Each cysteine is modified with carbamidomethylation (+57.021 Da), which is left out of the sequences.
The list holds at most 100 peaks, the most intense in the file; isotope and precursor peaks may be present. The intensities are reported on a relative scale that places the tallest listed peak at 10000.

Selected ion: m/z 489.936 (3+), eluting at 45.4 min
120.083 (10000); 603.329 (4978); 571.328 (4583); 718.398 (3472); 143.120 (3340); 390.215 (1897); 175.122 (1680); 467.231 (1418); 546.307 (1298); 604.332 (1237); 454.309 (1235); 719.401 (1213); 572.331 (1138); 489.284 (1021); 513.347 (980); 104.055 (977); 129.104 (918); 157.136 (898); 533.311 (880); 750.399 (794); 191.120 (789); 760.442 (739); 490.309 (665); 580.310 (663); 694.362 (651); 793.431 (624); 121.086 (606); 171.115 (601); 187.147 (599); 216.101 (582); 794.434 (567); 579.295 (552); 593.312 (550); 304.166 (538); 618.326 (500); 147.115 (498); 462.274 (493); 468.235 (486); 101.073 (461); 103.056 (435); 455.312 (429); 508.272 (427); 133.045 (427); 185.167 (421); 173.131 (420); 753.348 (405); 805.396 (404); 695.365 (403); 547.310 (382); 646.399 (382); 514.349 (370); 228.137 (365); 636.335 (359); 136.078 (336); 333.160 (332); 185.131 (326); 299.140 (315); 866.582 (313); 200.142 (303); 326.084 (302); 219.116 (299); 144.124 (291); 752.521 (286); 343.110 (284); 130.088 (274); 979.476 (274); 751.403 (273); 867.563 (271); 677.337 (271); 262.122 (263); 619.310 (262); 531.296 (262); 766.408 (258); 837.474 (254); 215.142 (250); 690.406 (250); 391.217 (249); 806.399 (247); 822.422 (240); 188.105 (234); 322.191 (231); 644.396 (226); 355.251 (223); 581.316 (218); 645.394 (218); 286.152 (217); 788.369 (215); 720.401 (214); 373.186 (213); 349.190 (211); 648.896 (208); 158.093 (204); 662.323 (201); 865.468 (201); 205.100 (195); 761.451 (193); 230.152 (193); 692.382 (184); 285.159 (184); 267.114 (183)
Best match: RVVTDFFGGVSQR
Estimated confidence: confident
Molecular formula: C65H102N20O19 | Calculated monoisotopic mass: 1466.7630 Da | Intensity explained: 52% | Backbone bonds with an ion: 7 of 12 | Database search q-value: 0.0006 | Protein match: Pseudouridine synthase (RAK27_17460, A0AAW9KBC3) | Species: Carnobacterium maltaromaticum | Residues the ladder does not order: R1-V3, T4-D5, G9-V10, S11-Q12
Ion assignments: 101.073 imm. Q, 120.083 imm. F, 121.086 imm. F M+1, 158.093 y1-NH3, 175.122 y1, 188.105 SQ-CO internal, 205.100 FG internal, 216.101 SQ internal, 262.122 FGG internal, 286.152 y2-NH3, 355.251 b3, 373.186 y3-NH3, 390.215 y3, 391.217 y3 M+1, 546.307 y5, 547.310 y5 M+1, 571.328 b5, 572.331 b5 M+1, 603.329 y6, 604.332 y6 M+1, 690.406 a6, 718.398 b6, 719.401 b6 M+1, 720.401 b6 M+2, 750.399 y7, 751.403 y7 M+1, 837.474 a7, 865.468 b7
Another precursor seems to contribute: KTLGLMQNLYER/3 at m/z 489.27, with 230.152 b2, 304.166 y2, 467.231 y3, 513.347 b5, 694.362 y5, 822.422 y6

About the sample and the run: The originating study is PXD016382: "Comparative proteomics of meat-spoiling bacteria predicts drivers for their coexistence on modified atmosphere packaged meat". Sample conditions: material: bacterial cells; medium: meat simulation medium; time: exponential growth phase. Peptides were generated by digestion with trypsin. Precursors were fragmented using HCD; instrument: Q Exactive HF-X.